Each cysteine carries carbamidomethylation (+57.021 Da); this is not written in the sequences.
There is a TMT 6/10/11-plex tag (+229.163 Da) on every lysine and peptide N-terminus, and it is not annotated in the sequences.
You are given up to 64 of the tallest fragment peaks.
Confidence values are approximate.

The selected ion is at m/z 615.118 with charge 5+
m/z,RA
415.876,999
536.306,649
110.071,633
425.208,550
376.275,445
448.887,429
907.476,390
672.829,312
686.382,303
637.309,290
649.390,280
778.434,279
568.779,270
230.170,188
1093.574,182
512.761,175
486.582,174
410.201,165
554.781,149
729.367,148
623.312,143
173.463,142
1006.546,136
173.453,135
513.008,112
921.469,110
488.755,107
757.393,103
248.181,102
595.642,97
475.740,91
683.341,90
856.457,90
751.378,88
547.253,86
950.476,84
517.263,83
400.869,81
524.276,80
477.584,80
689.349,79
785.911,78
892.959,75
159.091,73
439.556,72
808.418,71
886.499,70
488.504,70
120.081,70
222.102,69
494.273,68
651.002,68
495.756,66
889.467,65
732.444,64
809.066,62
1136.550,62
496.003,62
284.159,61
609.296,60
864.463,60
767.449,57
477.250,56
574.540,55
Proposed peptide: RCEAFGWHAIIVDGHSVEELCK [99%]
Modifications: only the fixed ones; Share of listed intensity explained: 61%; Bonds covered: 15 of 21; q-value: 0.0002; Protein match: Transketolase (TKT, P29401); Location: 205-226; Protein's organism: Homo sapiens; Order taken from the database: R1-G6, V12-D13
Marked peaks: 110.071 (imm. H); 120.081 (imm. F); 159.091 (imm. W); 230.170 (intact tag); 376.275 (y1); 425.208 (b8+++); 448.887 (b9+++); 475.740 (b6++); 486.582 (b10+++); 524.276 (b11+++); 536.306 (y2); 568.779 (b7++); 595.642 (b13+++); 637.309 (b8++); 649.390 (y3); 672.829 (b9++); 689.349 (b16+++); 729.367 (b10++); 751.378 (y11++); 778.434 (y4); 785.911 (b11++); 864.463 (y13++); 889.467 (y5-H2O); 892.959 (b13++); 907.476 (y5); 921.469 (b14++); 950.476 (b6); 1006.546 (y6); 1093.574 (y7); 1136.550 (b7)

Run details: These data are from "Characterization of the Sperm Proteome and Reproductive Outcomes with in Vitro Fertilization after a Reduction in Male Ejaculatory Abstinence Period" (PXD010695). Material from Homo sapiens was analysed. The study asks why semen from a short ejaculatory abstinence gives better sperm quality and IVF outcomes. Normal men gave a semen sample after 3–7 days of abstinence and a second one after 1–3 hours, and sperm proteomes and protein lysine modifications were compared between the two abstinence periods. Digestion of the proteins employed trypsin. Setup: Orbitrap Fusion, HCD.